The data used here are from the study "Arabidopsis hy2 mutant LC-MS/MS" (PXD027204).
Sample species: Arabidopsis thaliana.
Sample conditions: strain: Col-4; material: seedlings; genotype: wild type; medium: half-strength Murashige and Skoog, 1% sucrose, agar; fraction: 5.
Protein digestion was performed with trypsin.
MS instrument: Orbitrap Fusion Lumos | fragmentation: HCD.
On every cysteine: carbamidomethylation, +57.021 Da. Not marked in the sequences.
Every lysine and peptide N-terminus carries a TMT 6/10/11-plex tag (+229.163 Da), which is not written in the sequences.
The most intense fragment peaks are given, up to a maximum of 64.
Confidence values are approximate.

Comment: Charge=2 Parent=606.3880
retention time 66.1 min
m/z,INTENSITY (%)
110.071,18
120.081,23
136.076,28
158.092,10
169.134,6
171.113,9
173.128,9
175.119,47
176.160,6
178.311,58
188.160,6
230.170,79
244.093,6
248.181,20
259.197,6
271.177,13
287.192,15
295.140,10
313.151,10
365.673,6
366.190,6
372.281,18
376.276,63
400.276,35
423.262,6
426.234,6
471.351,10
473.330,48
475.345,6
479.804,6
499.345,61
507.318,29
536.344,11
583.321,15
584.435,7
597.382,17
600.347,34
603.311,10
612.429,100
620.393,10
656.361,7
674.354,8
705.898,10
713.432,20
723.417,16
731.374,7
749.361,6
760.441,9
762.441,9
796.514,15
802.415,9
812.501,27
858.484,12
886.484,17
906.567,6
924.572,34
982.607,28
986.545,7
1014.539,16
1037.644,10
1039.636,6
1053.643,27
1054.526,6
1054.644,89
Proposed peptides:
1) GLVLPSQIR: 0.99
Formula: C52[13C]4H99N14[15N]O14; Theoretical neutral mass: 1210.7600 Da; Precursor error: +1.2 ppm; Intensity explained: 46%; Backbone bonds with an ion: 7 of 8
Assignments:
y1-NH3	158.092
y1	175.119
whole tag	230.170
a1	259.197
y2-NH3	271.177
b1	287.192
internal PSQ-H2O	295.140
internal PSQ	313.151
a2	372.281
b2	400.276
internal LPSQ	426.234
a3	471.351
b3	499.345
y5-NH3	583.321
a4	584.435
p-H2O^2+	597.382
y5	600.347
b4	612.429
y6	713.432
b6	796.514
y7	812.501
b7-H2O	906.567
b7	924.572